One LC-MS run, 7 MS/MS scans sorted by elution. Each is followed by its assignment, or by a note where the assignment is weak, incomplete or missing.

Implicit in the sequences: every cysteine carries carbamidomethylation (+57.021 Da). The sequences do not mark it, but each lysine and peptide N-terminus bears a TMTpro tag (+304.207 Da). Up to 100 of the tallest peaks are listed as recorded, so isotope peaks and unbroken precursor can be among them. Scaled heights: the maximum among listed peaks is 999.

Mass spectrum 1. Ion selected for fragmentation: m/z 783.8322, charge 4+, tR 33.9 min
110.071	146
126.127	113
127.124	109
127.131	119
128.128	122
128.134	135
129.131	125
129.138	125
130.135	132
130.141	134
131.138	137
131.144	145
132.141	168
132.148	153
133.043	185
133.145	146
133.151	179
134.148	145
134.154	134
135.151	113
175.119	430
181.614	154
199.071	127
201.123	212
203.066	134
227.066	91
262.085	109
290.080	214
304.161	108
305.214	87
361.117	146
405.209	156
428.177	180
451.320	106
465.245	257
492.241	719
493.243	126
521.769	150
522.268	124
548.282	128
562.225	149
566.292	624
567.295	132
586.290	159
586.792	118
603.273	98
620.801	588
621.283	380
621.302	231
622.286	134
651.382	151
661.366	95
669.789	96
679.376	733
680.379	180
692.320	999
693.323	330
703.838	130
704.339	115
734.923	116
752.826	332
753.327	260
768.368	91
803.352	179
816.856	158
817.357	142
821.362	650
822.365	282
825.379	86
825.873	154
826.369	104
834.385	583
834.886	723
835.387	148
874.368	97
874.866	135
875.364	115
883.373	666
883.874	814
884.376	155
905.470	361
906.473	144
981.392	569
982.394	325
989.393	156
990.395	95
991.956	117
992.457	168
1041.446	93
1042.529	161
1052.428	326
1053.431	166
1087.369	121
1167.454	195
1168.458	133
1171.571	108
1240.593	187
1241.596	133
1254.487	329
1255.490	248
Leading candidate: CTLPEHES[+79.9663]PSQDISDACEAESTER
Assignment confidence: 99%
Chemical formula: C116[13C]7H196N33[15N]2O54PS2; Calculated mass: 3131.3021 Da; Explained intensity: 91%; Source protein: Leucine-rich repeat flightless-interacting protein 1 (LRRFIP1, Q32MZ4)
Identified fragments: 692.32 y6 | 883.87 b12(2+) M+1 | 679.38 b3 | 834.89 b12-H3PO4(2+) M+1 | 492.24 y4 | 883.37 b12(2+) | 821.36 y7 | 566.29 b2 | 620.80 b8-H3PO4(2+) | 834.39 b12-H3PO4(2+) | 981.39 y8 | 175.12 y1 | 621.28 y5 | 905.47 b5 | 752.83 b10-H2O(2+) | 693.32 y6 M+1 | 1254.49 y11 | 1052.43 y9 | 982.39 y8 M+1 | 822.37 y7 M+1 | 753.33 b10-H2O(2+) M+1 | 465.25 b1 | 1255.49 y11 M+1 | 621.30 b8-H3PO4(2+) M+1 | 290.08 int(CE) | 201.12 int(IS) | 1167.45 y10 | 1240.59 b8-H3PO4 | 133.04 imm. C(cam) | 680.38 b3 M+1 | 428.18 int(PSQD) | 803.35 y7-H2O | 133.15 reporter ion | 132.14 reporter ion | 992.46 b15-H3PO4(2+) M+1 | 1053.43 y9 M+1 | 1042.53 b6 | 586.29 b7(2+) | 816.86 b11-H2O(2+) | 405.21 y3 | 884.38 b12(2+) M+2 | 132.15 reporter ion | 651.38 a3 | 521.77 b6(2+) | 835.39 b12-H3PO4(2+) M+2 | 133.15 reporter ion | 110.07 imm. H | 361.12 int(ACE) | 131.14 reporter ion | 134.15 reporter ion | 906.47 b5 M+1 | 817.36 b11-H2O(2+) M+1 | 131.14 reporter ion | 128.13 reporter ion | 874.87 b12-NH3(2+) | 130.14 reporter ion | 622.29 y5 M+1 | 203.07 int(SD) | 134.15 reporter ion | 1241.60 b8-H3PO4 M+1 | 1168.46 y10 M+1 | 130.14 reporter ion | 567.30 b2 M+1 | 548.28 b2-H2O | 493.24 y4 M+1 | 129.13 reporter ion | 129.14 reporter ion | 522.27 b6(2+) M+1 | 128.13 reporter ion | 127.13 reporter ion | 586.79 b7(2+) M+1 | 991.96 b15-H3PO4(2+) | 875.36 b12-NH3(2+) M+1 | 126.13 reporter ion | 135.15 reporter ion | 262.09 int(CE-CO) | 127.12 reporter ion | 1171.57 b7 | 304.16 y2 | 603.27 y5-H2O | 874.37 b12-H2O(2+) | 669.79 b8(2+) | 661.37 b3-H2O | 305.21 whole tag

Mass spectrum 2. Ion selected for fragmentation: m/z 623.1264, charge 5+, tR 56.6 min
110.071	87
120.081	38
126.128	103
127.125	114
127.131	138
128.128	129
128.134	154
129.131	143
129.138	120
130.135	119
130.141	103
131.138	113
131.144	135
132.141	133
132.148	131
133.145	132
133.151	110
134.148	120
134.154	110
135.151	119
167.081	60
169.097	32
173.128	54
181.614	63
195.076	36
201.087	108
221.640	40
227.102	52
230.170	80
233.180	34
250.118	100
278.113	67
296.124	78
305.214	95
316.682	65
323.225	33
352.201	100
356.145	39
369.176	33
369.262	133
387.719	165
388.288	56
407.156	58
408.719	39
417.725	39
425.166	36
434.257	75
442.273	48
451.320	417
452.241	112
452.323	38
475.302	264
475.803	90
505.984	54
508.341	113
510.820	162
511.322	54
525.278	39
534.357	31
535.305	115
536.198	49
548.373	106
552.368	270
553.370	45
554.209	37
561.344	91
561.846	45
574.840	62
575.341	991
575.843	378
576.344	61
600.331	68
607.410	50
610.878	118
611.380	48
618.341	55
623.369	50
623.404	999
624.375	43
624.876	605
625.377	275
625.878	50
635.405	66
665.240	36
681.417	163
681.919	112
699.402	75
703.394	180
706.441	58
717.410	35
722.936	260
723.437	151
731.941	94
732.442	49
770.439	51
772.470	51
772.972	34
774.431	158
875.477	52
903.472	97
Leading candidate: KPDAEVLTVES[+79.9663]PEEEAM[+15.9949]TK
Assignment confidence: 50%
Alternatives: KPDAEVLT[+79.9663]VESPEEEAM[+15.9949]TK (prob. 50%)
Localization is not certain.
Source protein: Protein AHNAK2 (AHNAK2, Q8IVF2)
Identified fragments (top candidate): 575.34 b5(2+) | 624.88 b6(2+) | 451.32 y1 | 575.84 b5(2+) M+1 | 625.38 b6(2+) M+1 | 552.37 y2 | 475.30 b3(2+) | 722.94 b8-H2O(2+) | 681.42 b7(2+) | 510.82 b4(2+) | 128.13 reporter ion | 723.44 b8-H2O(2+) M+1 | 129.13 reporter ion | 127.13 reporter ion | 131.14 reporter ion | 369.26 b1(2+) | 132.14 reporter ion | 133.15 reporter ion | 132.15 reporter ion | 128.13 reporter ion | 134.15 reporter ion | 129.14 reporter ion | 130.14 reporter ion | 135.15 reporter ion | 127.13 reporter ion | 131.14 reporter ion | 681.92 b7(2+) M+1 | 133.15 reporter ion | 134.15 reporter ion | 201.09 int(AE) | 126.13 reporter ion | 130.14 reporter ion | 305.21 whole tag | 731.94 b8(2+) | 475.80 b3(2+) M+1 | 699.40 y3 | 635.41 y3-CH4SO | 576.34 b5(2+) M+2 | 706.44 y4-CH4SO | 511.32 b4(2+) M+1 | 227.10 int(PE) | 772.47 b9-H2O(2+) | 770.44 y4 | 625.88 b6(2+) M+2 | 732.44 b8(2+) M+1 | 553.37 y2 M+1 | 356.15 int(PEE) | 452.32 y1 M+1 | 772.97 b9-H2O(2+) M+1 | 534.36 y2-H2O

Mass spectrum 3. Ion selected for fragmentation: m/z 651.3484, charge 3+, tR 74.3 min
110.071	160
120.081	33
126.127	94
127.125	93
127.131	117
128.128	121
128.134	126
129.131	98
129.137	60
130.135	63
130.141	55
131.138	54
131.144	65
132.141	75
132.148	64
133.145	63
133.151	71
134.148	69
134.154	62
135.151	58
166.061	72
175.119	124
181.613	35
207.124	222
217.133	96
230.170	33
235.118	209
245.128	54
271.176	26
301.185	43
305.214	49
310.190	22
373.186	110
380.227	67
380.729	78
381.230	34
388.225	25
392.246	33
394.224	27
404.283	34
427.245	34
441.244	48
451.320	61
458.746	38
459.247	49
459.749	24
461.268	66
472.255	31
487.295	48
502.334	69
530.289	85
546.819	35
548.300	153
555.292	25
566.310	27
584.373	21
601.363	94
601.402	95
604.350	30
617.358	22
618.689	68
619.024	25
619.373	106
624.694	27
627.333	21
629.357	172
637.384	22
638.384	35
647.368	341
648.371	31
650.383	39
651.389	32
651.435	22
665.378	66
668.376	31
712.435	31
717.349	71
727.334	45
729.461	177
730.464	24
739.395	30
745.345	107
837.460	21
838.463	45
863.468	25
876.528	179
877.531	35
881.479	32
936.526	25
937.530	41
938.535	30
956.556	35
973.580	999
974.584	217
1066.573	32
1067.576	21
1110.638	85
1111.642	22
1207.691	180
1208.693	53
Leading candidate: SS[+79.9663]SVPHPFQVTLLR
Assignment confidence: 90%
Chemical formula: C79[13C]7H140N21[15N]2O26P; Calculated mass: 1951.0253 Da; Explained intensity: 77%; Source protein: Rho guanine nucleotide exchange factor 16 (ARHGEF16, Q5VV41)
Identified fragments: 973.58 y8 | 647.37 b4-H3PO4 | 207.12 int(PH-CO) | 974.58 y8 M+1 | 235.12 int(PH) | 1207.69 y10 | 876.53 y7 | 729.46 y6 | 110.07 imm. H | 548.30 b3-H3PO4 | 128.13 reporter ion | 175.12 y1 | 128.13 reporter ion | 127.13 reporter ion | 373.19 int(PFQ) | 745.35 b4 | 129.13 reporter ion | 217.13 int(PF-CO) | 601.40 y5 | 126.13 reporter ion | 127.13 reporter ion | 1110.64 y9 | 132.14 reporter ion | 717.35 a4 | 133.15 reporter ion | 134.15 reporter ion | 502.33 y4 | 618.69 p-H3PO4(3+) | 461.27 b2-H3PO4 | 131.14 reporter ion | 132.15 reporter ion | 133.15 reporter ion | 130.14 reporter ion | 134.15 reporter ion | 129.14 reporter ion | 135.15 reporter ion | 130.14 reporter ion | 245.13 int(PF) | 131.14 reporter ion | 1208.69 y10 M+1 | 305.21 whole tag | 487.30 y8(2+) | 441.24 b6-H3PO4(2+) | 727.33 b4-H2O | 546.82 y9-H2O(2+) | 956.56 y8-NH3 | 877.53 y7 M+1 | 120.08 imm. F | 392.25 b1 | 881.48 b6-H3PO4 | 472.26 int(PFQV) | 712.44 y6-NH3 | 648.37 b4-H3PO4 M+1 | 604.35 y10(2+) | 271.18 y2-NH3 | 619.02 p-H3PO4(3+) M+1 | 730.46 y6 M+1 | 1111.64 y9 M+1 | 584.37 y5-NH3 | 627.33 b9-H3PO4(2+)

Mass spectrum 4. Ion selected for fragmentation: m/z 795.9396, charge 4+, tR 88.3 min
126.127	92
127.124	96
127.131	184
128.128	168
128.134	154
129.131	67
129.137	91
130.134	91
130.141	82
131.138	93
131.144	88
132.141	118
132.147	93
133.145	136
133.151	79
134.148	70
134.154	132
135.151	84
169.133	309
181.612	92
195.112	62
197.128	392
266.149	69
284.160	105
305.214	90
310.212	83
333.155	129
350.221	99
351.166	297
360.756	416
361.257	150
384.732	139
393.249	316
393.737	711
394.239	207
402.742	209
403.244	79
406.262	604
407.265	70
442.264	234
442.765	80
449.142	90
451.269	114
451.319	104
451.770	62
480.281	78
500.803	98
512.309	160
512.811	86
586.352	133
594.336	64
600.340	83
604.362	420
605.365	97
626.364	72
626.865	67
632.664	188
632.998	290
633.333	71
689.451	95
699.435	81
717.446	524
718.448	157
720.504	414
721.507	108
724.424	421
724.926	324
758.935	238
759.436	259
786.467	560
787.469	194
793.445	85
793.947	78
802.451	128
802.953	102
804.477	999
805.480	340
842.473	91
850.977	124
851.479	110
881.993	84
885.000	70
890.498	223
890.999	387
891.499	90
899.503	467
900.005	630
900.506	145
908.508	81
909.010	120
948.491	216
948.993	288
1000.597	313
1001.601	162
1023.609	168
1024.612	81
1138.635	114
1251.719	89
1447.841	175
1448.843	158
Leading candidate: TPTISPVITAPPSS[+79.9663]PVLDTSDIRK
Assignment confidence: 98%
Chemical formula: C126[13C]14H237N30[15N]4O46P; Calculated mass: 3179.7340 Da; Explained intensity: 76%; Source protein: Protein bicaudal D homolog 1 (BICD1, Q96G01)
Identified fragments: 804.48 b5 | 900.01 y14-H3PO4(2+) M+1 | 406.26 b1 | 786.47 b5-H2O | 717.45 b4 | 899.50 y14-H3PO4(2+) | 724.42 y10(2+) | 604.36 b3 | 360.76 y3(2+) | 720.50 y3 | 197.13 int(PV) | 805.48 b5 M+1 | 724.93 y10(2+) M+1 | 1000.60 b7 | 169.13 int(PV-CO) | 633.00 y14(3+) M+1 | 948.99 y14(2+) M+1 | 759.44 y11-H3PO4(2+) M+1 | 758.94 y11-H3PO4(2+) | 948.49 y14(2+) | 787.47 b5-H2O M+1 | 632.66 y14(3+) | 127.13 reporter ion | 1447.84 y10 | 128.13 reporter ion | 1023.61 y6 | 1001.60 b7 M+1 | 512.31 y6(2+) | 1448.84 y10 M+1 | 718.45 b4 M+1 | 128.13 reporter ion | 361.26 y3(2+) M+1 | 900.51 y14-H3PO4(2+) M+2 | 133.15 reporter ion | 586.35 b3-H2O | 134.15 reporter ion | 802.45 y12-H3PO4(2+) | 850.98 y13-H3PO4(2+) | 132.14 reporter ion | 1138.64 y7 | 851.48 y13-H3PO4(2+) M+1 | 721.51 y3 M+1 | 284.16 int(SPV) | 451.32 y1 | 802.95 y12-H3PO4(2+) M+1 | 605.37 b3 M+1 | 127.12 reporter ion | 689.45 a4 | 131.14 reporter ion | 132.15 reporter ion | 126.13 reporter ion | 129.14 reporter ion | 130.13 reporter ion | 305.21 whole tag | 449.14 int(PPSS[+79.9663]) | 1251.72 y8 | 131.14 reporter ion | 512.81 y6(2+) M+1 | 135.15 reporter ion | 310.21 int(PVI) | 130.14 reporter ion | 1024.61 y6 M+1 | 699.44 b4-H2O | 133.15 reporter ion | 626.36 y8(2+) | 633.33 y14(3+) M+2 | 134.15 reporter ion | 407.27 b1 M+1 | 266.15 int(APP) | 129.13 reporter ion | 626.87 y8(2+) M+1 | 195.11 int(PP)

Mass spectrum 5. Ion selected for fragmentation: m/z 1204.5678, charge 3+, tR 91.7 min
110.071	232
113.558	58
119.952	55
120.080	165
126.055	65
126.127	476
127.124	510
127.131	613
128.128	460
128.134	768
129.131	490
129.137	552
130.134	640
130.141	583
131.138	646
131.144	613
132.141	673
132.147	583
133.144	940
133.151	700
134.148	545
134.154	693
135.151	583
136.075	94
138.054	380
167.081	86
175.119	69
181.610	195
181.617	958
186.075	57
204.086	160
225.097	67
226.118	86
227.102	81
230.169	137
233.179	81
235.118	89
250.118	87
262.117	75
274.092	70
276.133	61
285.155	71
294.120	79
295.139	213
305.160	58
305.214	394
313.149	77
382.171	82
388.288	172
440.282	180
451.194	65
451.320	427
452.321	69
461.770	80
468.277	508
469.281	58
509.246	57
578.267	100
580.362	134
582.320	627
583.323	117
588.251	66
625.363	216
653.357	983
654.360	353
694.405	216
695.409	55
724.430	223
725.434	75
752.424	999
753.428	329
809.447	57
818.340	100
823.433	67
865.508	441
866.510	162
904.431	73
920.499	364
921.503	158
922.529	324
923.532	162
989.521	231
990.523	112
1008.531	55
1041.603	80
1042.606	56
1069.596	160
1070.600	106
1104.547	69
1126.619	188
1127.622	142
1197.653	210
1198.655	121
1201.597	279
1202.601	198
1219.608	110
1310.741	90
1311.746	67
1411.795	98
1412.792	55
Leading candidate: YNAVLGFGALTPTSPQSS[+79.9663]HPDS[+79.9663]PENEK
Assignment confidence: 30%
Alternatives: YNAVLGFGALTPTSPQS[+79.9663]SHPDS[+79.9663]PENEK (prob. 30%); YNAVLGFGALTPTS[+79.9663]PQSSHPDS[+79.9663]PENEK (prob. 25%); YNAVLGFGALTPT[+79.9663]SPQSSHPDS[+79.9663]PENEK (prob. 5%)
Localization is not certain.
Source protein: PHD finger protein 21A (PHF21A, Q96BD5)
Identified fragments (top candidate): 752.42 b4 | 653.36 b3 | 133.14 reporter ion | 128.13 reporter ion | 133.15 reporter ion | 134.15 reporter ion | 132.14 reporter ion | 131.14 reporter ion | 130.13 reporter ion | 582.32 b2 | 131.14 reporter ion | 127.13 reporter ion | 132.15 reporter ion | 135.15 reporter ion | 130.14 reporter ion | 129.14 reporter ion | 134.15 reporter ion | 127.12 reporter ion | 468.28 b1 | 129.13 reporter ion | 126.13 reporter ion | 128.13 reporter ion | 865.51 b5 | 451.32 y1 | 305.21 whole tag | 920.50 y5 | 654.36 b3 M+1 | 753.43 b4 M+1 | 922.53 b6 | 1201.60 y8-H3PO4 | 110.07 imm. H | 989.52 y6-H3PO4 | 724.43 a4 | 694.41 y3 | 625.36 a3 | 295.14 int(SPQ-H2O) | 1197.65 b9 | 1202.60 y8-H3PO4 M+1 | 1126.62 b8 | 440.28 a1 | 120.08 imm. F | 923.53 b6 M+1 | 866.51 b5 M+1 | 1069.60 b7 | 921.50 y5 M+1 | 1127.62 b8 M+1 | 580.36 y2 | 1198.66 b9 M+1 | 583.32 b2 M+1 | 990.52 y6-H3PO4 M+1 | 1070.60 b7 M+1 | 1411.80 b11 | 136.08 imm. Y | 1310.74 b10 | 235.12 int(HP) | 226.12 int(PQ) | 227.10 int(PE) | 1041.60 a7 | 313.15 int(SPQ) | 262.12 int(GFG) | 725.43 a4 M+1 | 285.16 int(NAV) | 452.32 y1 M+1 | 1104.55 y7-H3PO4 | 1311.75 b10 M+1 | 276.13 int(FGA) | 469.28 b1 M+1 | 1042.61 a7 M+1 | 1412.79 b11 M+1 | 695.41 y3 M+1

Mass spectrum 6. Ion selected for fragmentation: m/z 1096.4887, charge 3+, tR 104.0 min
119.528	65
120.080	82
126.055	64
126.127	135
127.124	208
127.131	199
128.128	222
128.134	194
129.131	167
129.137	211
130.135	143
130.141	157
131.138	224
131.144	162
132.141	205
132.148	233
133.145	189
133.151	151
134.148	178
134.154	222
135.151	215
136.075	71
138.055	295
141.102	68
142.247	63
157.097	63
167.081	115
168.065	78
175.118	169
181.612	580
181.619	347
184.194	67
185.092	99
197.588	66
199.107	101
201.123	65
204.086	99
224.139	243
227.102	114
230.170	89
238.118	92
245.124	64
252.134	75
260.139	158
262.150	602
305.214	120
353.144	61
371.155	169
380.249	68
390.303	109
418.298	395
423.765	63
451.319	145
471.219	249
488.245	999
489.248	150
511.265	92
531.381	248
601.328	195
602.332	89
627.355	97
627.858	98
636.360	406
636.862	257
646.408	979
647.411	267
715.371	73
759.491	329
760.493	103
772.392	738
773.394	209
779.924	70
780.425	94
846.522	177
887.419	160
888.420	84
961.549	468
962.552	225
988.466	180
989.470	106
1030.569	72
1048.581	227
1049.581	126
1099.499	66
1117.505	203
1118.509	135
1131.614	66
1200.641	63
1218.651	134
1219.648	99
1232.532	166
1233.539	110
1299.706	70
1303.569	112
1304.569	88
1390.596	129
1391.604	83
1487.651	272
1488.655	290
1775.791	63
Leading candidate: LLDLSDSTS[+79.9663]VAS[+79.9663]FPSADETDGNLPESR
Assignment confidence: 65%
Alternatives: LLDLSDST[+79.9663]SVAS[+79.9663]FPSADETDGNLPESR (prob. 30%)
Localization is not certain.
Source protein: Rho-associated protein kinase 1 (ROCK1, Q13464)
Identified fragments (top candidate): 488.25 y4 | 646.41 b3 | 772.39 y7 | 262.15 y2 | 961.55 b6 | 418.30 b1 | 759.49 b4 | 1488.66 y14 M+1 | 1487.65 y14 | 647.41 b3 M+1 | 471.22 y4-NH3 | 531.38 b2 | 132.15 reporter ion | 1048.58 b7 | 962.55 b6 M+1 | 131.14 reporter ion | 134.15 reporter ion | 128.13 reporter ion | 135.15 reporter ion | 129.14 reporter ion | 773.39 y7 M+1 | 127.12 reporter ion | 132.14 reporter ion | 1117.51 y10 | 127.13 reporter ion | 601.33 y5 | 128.13 reporter ion | 133.15 reporter ion | 988.47 y9 | 134.15 reporter ion | 846.52 b5 | 371.16 int(PSAD) | 175.12 y1 | 129.13 reporter ion | 1232.53 y11 | 131.14 reporter ion | 887.42 y8 | 130.14 reporter ion | 133.15 reporter ion | 489.25 y4 M+1 | 130.14 reporter ion | 126.13 reporter ion | 1118.51 y10 M+1 | 1218.65 b9-H3PO4 | 1390.60 y13 | 1049.58 b7 M+1 | 305.21 whole tag | 167.08 int(PS-H2O) | 227.10 int(PE) | 1303.57 y12 | 1233.54 y11 M+1 | 390.30 a1 | 989.47 y9 M+1 | 760.49 b4 M+1 | 199.11 int(PE-CO) | 1219.65 b9-H3PO4 M+1 | 185.09 int(PS) | 602.33 y5 M+1 | 1304.57 y12 M+1 | 888.42 y8 M+1 | 1391.60 y13 M+1 | 120.08 imm. F | 715.37 y6 | 1030.57 b7-H2O | 1099.50 y10-H2O | 1131.61 b8-H2O | 201.12 int(LS) | 245.12 y2-NH3 | 157.10 int(PS-CO)

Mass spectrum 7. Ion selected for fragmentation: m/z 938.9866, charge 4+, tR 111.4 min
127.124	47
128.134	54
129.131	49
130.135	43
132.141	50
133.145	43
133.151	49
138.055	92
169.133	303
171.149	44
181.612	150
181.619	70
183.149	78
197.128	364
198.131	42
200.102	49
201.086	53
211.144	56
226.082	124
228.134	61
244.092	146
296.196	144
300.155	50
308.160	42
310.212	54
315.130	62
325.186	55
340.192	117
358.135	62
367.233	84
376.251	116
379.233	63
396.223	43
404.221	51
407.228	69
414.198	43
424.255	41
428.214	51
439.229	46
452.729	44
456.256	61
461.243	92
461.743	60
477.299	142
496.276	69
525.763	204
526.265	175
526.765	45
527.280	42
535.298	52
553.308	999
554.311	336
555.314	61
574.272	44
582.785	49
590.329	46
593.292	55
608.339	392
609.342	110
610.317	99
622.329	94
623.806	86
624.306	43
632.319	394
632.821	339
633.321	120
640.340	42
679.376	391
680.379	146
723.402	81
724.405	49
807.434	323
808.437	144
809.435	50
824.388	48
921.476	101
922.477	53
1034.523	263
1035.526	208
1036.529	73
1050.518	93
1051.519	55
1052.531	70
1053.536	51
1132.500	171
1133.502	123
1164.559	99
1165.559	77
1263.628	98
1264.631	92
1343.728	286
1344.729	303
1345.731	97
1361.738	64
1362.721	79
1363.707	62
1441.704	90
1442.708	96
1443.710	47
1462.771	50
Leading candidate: ATMAQNENVVVQPVVAENIPVIPLSDS[+79.9663]PPPSR
Assignment confidence: 50%
Alternatives: ATMAQNENVVVQPVVAENIPVIPLS[+79.9663]DSPPPSR (prob. 45%)
Localization is not certain.
Source protein: NK-tumor recognition protein (NKTR, P30414)
Identified fragments (top candidate): 553.31 y5 | 608.34 b3 | 679.38 b4 | 197.13 int(PV) | 554.31 y5 M+1 | 807.43 b5 | 1344.73 y13-H3PO4 M+1 | 169.13 int(PV-CO) | 1343.73 y13-H3PO4 | 1034.52 y10-H3PO4 | 1035.53 y10-H3PO4 M+1 | 1132.50 y10 | 244.09 int(NE) | 680.38 b4 M+1 | 808.44 b5 M+1 | 296.20 int(PVV) | 477.30 b2 | 226.08 int(NE-H2O) | 1133.50 y10 M+1 | 376.25 b1 | 609.34 b3 M+1 | 921.48 b6 | 610.32 int(PVVAEN) | 1164.56 b8 | 1263.63 b9 | 1345.73 y13-H3PO4 M+2 | 1442.71 y13 M+1 | 622.33 y6-H3PO4 | 1050.52 b7 | 1264.63 b9 M+1 | 1441.70 y13 | 367.23 int(PVVA) | 183.15 int(IP-CO) | 1165.56 b8 M+1 | 1036.53 y10-H3PO4 M+2 | 1052.53 b7 M+2 | 496.28 int(PVVAE) | 315.13 int(AEN) | 358.14 int(NEN) | 555.31 y5 M+2 | 228.13 int(VQ) | 456.26 y4 | 211.14 int(IP) | 1051.52 b7 M+1 | 325.19 int(VQP) | 128.13 reporter ion | 310.21 int(IPV) | 922.48 b6 M+1 | 201.09 int(AE) | 535.30 y5-H2O | 1053.54 b7 M+3 | 428.21 int(AENI) | 132.14 reporter ion | 809.44 b5 M+2 | 300.16 int(VAE) | 200.10 int(AQ) | 133.15 reporter ion | 129.13 reporter ion | 824.39 y8-H3PO4 | 1443.71 y13 M+2 | 127.12 reporter ion | 439.23 y4-NH3 | 590.33 b3-H2O | 133.15 reporter ion | 414.20 int(VAEN) | 130.14 reporter ion | 198.13 int(PV) M+1 | 424.26 int(VVQP)

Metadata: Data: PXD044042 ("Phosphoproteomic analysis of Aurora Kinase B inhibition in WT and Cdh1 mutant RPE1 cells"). The specimen is from Homo sapiens. The study asks how inhibition of Aurora kinase B with barasertib changes protein phosphorylation in wild-type and Cdh1 mutant RPE1 cells. Conditions were multiplexed with TMT16 labelling, and phosphopeptides were enriched and analysed; both runs hold the pooled labelled mix. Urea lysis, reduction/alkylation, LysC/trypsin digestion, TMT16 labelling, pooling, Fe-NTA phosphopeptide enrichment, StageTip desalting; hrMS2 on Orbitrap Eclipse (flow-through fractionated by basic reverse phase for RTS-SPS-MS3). Experimental condition: strain: RPE1; material: cells; tmt mix: wild type and Cdh1 mutant, barasertib and untreated. The peptides come from proteins digested with trypsin. These are HCD spectra acquired on Orbitrap Eclipse.